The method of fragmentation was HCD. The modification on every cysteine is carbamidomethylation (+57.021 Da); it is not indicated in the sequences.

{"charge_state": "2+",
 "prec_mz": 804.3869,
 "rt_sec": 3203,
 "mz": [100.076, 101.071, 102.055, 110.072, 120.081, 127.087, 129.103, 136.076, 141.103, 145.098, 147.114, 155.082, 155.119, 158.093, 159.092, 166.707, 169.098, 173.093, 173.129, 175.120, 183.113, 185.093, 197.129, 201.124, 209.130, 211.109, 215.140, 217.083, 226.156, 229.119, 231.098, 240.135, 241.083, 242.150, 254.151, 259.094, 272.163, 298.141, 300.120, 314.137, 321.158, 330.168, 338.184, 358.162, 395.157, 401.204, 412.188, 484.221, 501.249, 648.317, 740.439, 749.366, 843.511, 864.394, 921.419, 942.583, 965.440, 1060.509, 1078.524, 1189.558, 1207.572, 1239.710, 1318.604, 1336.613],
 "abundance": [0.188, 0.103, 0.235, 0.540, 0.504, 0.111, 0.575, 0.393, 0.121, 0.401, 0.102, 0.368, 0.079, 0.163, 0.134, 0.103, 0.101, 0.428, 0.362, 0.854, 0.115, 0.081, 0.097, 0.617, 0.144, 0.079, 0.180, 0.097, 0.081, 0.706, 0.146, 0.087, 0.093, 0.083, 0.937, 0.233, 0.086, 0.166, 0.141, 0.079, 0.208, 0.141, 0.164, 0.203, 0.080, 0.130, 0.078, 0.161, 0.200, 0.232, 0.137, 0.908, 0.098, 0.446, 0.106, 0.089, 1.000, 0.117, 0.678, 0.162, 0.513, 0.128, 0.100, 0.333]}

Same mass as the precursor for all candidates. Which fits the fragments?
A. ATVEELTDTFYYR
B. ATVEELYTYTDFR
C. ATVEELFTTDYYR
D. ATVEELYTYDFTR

Answer: A

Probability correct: 99%
Fragment matches: 102.055 -> imm(E) | 120.081 -> imm(F) | 136.076 -> imm(Y) | 145.098 -> a2 | 155.082 -> b2-H2O | 158.093 -> y1-NH3 | 173.093 -> b2 | 173.129 -> int TV-CO | 175.120 -> y1 | 183.113 -> int TV-H2O | 197.129 -> int LT-H2O | 201.124 -> int TV | 211.109 -> int VE-H2O | 215.140 -> int LT | 217.083 -> int TD | 229.119 -> int VE | 231.098 -> int EE-CO | 241.083 -> int EE-H2O | 254.151 -> b3-H2O | 259.094 -> int EE | 272.163 -> b3 | 321.158 -> y2-NH3 | 330.168 -> int TVE | 338.184 -> y2 | 358.162 -> int VEE | 401.204 -> b4 | 412.188 -> int TFY | 484.221 -> y3-NH3 | 501.249 -> y3 | 648.317 -> y4 | 749.366 -> y5 | 864.394 -> y6 | 965.440 -> y7 | 1060.509 -> y8-H2O | 1078.524 -> y8 | 1189.558 -> y9-H2O | 1207.572 -> y9 | 1318.604 -> y10-H2O | 1336.613 -> y10